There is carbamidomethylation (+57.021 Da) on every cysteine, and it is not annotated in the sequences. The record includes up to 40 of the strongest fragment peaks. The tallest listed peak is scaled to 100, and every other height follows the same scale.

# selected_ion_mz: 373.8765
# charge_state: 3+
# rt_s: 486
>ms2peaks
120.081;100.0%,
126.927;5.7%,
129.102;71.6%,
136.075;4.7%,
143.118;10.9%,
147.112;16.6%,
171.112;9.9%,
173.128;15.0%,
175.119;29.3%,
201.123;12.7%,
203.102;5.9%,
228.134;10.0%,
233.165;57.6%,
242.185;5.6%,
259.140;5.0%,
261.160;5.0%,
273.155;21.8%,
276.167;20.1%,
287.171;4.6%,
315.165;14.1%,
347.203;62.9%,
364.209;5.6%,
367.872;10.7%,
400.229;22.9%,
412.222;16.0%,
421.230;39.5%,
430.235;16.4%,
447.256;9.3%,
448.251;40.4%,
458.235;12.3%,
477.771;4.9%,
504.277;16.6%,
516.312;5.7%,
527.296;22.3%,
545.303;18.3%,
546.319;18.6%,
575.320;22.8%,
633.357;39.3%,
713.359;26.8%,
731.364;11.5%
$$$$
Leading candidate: FIKGEPTATR - high
Elemental formula: C50H82N14O15 | Calculated monoisotopic mass: 1118.6084 Da | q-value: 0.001 | Measured neutral mass: 1118.608 Da | Residues whose order the peaks leave open: F1-I2, G4-E5
Peaks accounted for: 120.081 Imm-F, 347.203 y3+, 233.165 a2+, 448.251 y4+, 421.230 y8-H2O++, 175.119 y1+, 713.359 y7-H2O+, 575.320 b5+, 527.296 y5-H2O+, 273.155 y5++, 276.167 y2+, 545.303 y5+, 430.235 y8++, 412.222 int. KGEP, 315.165 int. KGE, 731.364 y7+, 367.872 precursor-H2O+++, 242.185 int. IK, 259.140 y2-NH3+, 261.160 b2+, 477.771 y9-H2O++

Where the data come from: Digestion protease: trypsin. These are HCD spectra.